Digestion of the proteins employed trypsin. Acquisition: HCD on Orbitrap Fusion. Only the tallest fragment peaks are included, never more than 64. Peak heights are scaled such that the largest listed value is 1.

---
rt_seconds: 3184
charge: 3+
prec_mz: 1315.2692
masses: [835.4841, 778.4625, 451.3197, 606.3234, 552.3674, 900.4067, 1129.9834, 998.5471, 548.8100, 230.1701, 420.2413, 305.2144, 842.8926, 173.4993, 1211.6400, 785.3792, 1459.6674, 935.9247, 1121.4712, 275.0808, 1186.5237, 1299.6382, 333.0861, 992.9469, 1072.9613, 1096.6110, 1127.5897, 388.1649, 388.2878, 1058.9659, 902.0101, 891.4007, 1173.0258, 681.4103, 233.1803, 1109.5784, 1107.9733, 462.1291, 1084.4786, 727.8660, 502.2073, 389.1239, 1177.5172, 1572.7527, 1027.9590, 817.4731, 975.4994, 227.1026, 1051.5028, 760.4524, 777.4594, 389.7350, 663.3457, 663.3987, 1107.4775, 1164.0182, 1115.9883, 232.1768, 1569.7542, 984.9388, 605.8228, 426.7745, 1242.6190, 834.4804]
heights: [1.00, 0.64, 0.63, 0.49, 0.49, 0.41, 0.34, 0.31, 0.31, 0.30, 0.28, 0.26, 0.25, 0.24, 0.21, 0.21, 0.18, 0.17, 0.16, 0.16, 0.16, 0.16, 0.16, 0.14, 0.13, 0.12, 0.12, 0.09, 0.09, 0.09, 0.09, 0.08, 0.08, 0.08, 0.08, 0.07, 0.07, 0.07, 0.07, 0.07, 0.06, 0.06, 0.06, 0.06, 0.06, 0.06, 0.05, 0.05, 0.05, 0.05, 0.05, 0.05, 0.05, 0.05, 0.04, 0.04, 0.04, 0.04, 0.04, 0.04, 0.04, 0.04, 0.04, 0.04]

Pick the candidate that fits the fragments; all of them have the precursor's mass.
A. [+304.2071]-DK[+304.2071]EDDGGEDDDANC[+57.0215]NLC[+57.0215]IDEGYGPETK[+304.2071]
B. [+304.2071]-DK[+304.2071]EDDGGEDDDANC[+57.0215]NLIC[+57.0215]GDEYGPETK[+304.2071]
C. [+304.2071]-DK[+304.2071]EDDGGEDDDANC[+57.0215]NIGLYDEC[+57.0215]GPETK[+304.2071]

Answer: B ([+304.2071]-DK[+304.2071]EDDGGEDDDANC[+57.0215]NLIC[+57.0215]GDEYGPETK[+304.2071]). How many b and y ions match? 26 for A, 29 for B and 24 for C.

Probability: 99%
Annotated peaks: 227.10 int PE, 275.08 int NC[+57.0215], 305.21 cleaved tag, 333.09 int C[+57.0215]GD, 388.16 int C[+57.0215]NL, 389.12 int NC[+57.0215]N, 389.74 y4++, 420.24 b1+, 426.77 b2++, 451.32 y1+, 462.13 int C[+57.0215]GDE, 502.21 int NC[+57.0215]NL, 548.81 b4++, 552.37 y2+, 606.32 b5++, 663.35 b7++, 663.40 y3-H2O+, 681.41 y3+, 727.87 b8++, 760.45 y4-H2O+, 778.46 y4+, 785.38 b9++, 817.47 y5-H2O+, 835.48 y5+, 842.89 b10++, 891.40 b11-H2O++, 900.41 b11++, 935.92 b12++, 992.95 b13++, 998.55 y6+, 1072.96 b14++, 1096.61 b4+, 1109.58 y7-H2O+, 1121.47 b15-NH3++, 1127.59 y7+, 1129.98 b15++, 1177.52 b16-H2O++, 1186.52 b16++, 1211.64 b5+, 1242.62 y8+, 1299.64 y9+, 1459.67 y10+, 1569.75 b9+, 1572.75 y11+